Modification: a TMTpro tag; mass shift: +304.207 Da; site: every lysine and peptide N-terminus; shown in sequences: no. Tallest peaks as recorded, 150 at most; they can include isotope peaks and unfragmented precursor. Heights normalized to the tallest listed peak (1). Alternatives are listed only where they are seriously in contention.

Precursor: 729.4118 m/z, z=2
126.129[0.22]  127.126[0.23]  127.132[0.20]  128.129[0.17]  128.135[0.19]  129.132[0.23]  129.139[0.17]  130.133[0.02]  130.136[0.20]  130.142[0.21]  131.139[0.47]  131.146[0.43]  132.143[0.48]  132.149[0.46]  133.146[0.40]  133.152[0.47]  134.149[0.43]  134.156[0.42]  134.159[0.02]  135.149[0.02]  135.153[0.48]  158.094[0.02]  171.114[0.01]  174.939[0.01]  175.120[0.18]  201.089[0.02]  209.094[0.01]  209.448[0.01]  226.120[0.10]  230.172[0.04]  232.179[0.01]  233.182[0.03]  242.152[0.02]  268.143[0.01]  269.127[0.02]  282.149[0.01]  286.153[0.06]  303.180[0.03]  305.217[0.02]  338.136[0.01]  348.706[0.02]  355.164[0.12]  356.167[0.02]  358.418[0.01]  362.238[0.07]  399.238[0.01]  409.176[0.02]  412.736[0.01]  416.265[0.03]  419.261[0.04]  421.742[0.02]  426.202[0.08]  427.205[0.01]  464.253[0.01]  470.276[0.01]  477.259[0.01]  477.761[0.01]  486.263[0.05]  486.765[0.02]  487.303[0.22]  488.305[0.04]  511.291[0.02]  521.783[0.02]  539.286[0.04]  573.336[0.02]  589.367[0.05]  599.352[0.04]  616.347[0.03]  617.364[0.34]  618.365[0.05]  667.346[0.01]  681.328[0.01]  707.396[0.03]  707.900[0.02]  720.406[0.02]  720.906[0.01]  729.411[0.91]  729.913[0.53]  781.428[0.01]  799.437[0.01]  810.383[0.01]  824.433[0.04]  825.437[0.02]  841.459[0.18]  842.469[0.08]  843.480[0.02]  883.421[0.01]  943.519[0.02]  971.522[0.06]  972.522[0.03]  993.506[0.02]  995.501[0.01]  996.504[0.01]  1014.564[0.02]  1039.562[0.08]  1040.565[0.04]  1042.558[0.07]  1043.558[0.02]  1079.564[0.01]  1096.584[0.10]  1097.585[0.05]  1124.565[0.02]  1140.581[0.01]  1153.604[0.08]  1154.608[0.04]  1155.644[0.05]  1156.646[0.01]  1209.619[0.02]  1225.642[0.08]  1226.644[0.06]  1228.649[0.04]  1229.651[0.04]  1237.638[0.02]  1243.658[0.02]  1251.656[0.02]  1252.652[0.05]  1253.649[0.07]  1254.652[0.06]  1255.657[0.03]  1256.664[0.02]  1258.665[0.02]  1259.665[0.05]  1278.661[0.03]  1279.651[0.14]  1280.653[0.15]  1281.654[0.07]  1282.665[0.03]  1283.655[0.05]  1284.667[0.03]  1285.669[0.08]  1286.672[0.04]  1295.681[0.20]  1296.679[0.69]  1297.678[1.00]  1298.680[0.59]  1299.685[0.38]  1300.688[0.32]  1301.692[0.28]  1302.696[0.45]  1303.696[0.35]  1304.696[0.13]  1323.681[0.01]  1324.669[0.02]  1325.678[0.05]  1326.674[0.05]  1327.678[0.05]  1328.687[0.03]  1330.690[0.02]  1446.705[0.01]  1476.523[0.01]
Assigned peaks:
| m/z | ion |
|---|---|
| 175.120 | y1 |
| 303.180 | y2 |
| 416.265 | y3 |
| 487.303 | y4 |
| 616.347 | y5 |
| 841.459 | y7 |
| 1039.562 | y9 |
| 1096.584 | y10 |
| 362.238 | b1 |
| 419.261 | b2 |
| 617.364 | b4 |
| 971.522 | b7 |
| 1042.558 | b8 |
| 1155.644 | b9 |
| 158.094 | y1-NH3 |
| 286.153 | y2-NH3 |
| 399.238 | y3-NH3 |
| 470.276 | y4-NH3 |
| 824.433 | y7-NH3 |
| 1079.564 | y10-NH3 |
| 599.352 | b4-H2O |
| 589.367 | a4 |
| 943.519 | a7 |
| 1014.564 | a8 |
| 720.406 | precursor-H2O 2+ |
| 729.411 | precursor 2+ |
| 355.164 | PQE internal |
| 426.202 | PQEA internal |
| 539.286 | PQEAI internal |
| 667.346 | PQEAIQ internal |
| 305.217 | whole tag |
| 126.129 | reporter ion |
| 127.126 | reporter ion |
| 127.132 | reporter ion |
| 128.129 | reporter ion |
| 128.135 | reporter ion |
| 129.132 | reporter ion |
| 129.139 | reporter ion |
| 130.133 | reporter ion |
| 130.136 | reporter ion |
| 130.142 | reporter ion |
| 131.139 | reporter ion |
| 131.146 | reporter ion |
| 132.143 | reporter ion |
| 132.149 | reporter ion |
| 133.146 | reporter ion |
| 133.152 | reporter ion |
| 134.149 | reporter ion |
| 134.156 | reporter ion |
| 134.159 | reporter ion |
| 135.149 | reporter ion |
| 135.153 | reporter ion |
| 356.167 | PQE internal isotope |
| 427.205 | PQEA internal isotope |
| 488.305 | y4 isotope |
| 618.365 | b4 isotope |
| 720.906 | precursor-H2O 2+ isotope |
| 729.913 | precursor 2+ isotope |
| 825.437 | y7-NH3 isotope |
| 842.469 | y7 isotope |
| 972.522 | b7 isotope |
| 1040.565 | y9 isotope |
| 1043.558 | b8 isotope |
| 1097.585 | y10 isotope |
| 1156.646 | b9 isotope |
Peptide candidates:
- GGPTPQEAIQR (0.99)
Formula: C56[13C]7H105N17[15N]2O20 | Monoisotopic mass: 1456.7959 Da | From protein: Charged multivesicular body protein 4b (Chmp4b, Q9D8B3) | Residues the ladder does not order: P3-T4, P5-Q6

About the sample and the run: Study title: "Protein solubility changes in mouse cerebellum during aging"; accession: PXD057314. Biological source: Mus musculus. Conditions of this sample: run type: fraction series; material: cerebellum; fraction: 42. enzyme=trypsin. Instrument: Orbitrap Exploris 480; fragmentation: HCD.